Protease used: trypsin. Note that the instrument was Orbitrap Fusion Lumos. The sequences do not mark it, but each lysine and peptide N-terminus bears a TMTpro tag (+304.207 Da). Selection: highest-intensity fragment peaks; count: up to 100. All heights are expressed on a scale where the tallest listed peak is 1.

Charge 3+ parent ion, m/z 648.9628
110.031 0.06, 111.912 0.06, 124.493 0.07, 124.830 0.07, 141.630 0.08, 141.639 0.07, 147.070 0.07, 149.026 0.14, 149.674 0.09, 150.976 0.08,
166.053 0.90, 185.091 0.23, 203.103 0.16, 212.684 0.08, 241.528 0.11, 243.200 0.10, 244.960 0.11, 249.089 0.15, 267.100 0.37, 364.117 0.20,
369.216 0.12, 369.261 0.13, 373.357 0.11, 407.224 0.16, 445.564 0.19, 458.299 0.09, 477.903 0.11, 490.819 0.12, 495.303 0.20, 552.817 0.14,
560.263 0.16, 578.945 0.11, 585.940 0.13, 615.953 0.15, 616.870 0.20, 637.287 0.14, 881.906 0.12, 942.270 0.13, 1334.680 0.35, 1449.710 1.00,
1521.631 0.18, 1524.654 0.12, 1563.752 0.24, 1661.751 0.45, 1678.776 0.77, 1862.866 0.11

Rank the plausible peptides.
KHDDDDDNDTM[Oxidation]
Estimated confidence: firm

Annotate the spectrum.
166.053 is y1, 203.103 is y2-CH4SO, 249.089 is y2-H2O, 267.100 is y2, 364.117 is y3-H2O, 369.261 is b1^2, 495.303 is b3^2, 552.817 is b4^2, 881.906 is b10-NH3^2, 1334.680 is b6, 1449.710 is b7, 1563.752 is b8, 1661.751 is b9-NH3, 1678.776 is b9

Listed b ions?
b1, b3, b4, b6, b7, b8 and b9.

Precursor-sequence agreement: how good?
That is an error of +0.1 ppm, since the calculated m/z is 648.9627.